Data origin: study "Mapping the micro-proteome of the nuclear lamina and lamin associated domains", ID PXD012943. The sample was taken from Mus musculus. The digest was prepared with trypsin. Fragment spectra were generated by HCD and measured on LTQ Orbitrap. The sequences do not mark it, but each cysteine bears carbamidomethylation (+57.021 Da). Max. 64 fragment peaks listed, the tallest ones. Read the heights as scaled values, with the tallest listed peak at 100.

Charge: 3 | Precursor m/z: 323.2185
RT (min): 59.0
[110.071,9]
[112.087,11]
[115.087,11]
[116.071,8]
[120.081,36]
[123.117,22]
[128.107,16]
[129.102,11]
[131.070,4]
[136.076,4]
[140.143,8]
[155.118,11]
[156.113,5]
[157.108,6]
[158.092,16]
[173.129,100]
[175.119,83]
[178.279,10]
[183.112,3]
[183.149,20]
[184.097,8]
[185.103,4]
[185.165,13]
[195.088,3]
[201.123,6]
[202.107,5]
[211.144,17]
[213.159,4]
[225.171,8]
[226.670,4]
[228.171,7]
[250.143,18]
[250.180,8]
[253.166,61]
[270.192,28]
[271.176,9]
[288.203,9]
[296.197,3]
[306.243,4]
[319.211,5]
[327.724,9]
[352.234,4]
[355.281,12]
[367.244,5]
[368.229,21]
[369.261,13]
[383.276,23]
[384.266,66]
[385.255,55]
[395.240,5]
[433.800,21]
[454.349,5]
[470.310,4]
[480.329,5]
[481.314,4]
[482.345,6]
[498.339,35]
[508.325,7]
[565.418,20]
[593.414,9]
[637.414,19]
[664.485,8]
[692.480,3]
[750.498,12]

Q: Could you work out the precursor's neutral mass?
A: Evaluating 3 × (m/z − 1.00728) gives 966.634 Da.

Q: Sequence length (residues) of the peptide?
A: 8 residues long.

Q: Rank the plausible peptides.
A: TVLRIPLR - very high, 99%

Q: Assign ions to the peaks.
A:
immonium R-NH3	112.087
y_1-H2O	157.108
y_1-NH3	158.092
a_2	173.129
y_1	175.119
b_2-H2O	183.112
int(IP-CO)	183.149
int(VL-CO)	185.165
b_2	201.123
int(IP)	211.144
int(VL)	213.159
y_2-H2O	270.192
y_2-NH3	271.176
y_2	288.203
b_3-H2O	296.197
y_5-NH3²⁺	319.211
y_5²⁺	327.724
y_3-H2O	367.244
y_3-NH3	368.229
int(VLR)	369.261
int(LRI)	383.276
y_6²⁺	384.266
y_3	385.255
y_7²⁺	433.800
b_4	470.310
y_4-H2O	480.329
y_4-NH3	481.314
int(VLRI)	482.345
y_4	498.339
y_5-NH3	637.414
y_6-NH3	750.498

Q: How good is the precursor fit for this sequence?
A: Using the theoretical m/z of 323.2186, one obtains an error of -0.2 ppm.

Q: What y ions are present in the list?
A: y1, y2, y3, y4, y5, y6 and y7.

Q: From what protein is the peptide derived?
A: WD repeat-containing protein 43 (Wdr43, Q6ZQL4), residues 491 to 498.

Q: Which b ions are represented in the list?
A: b2 and b4.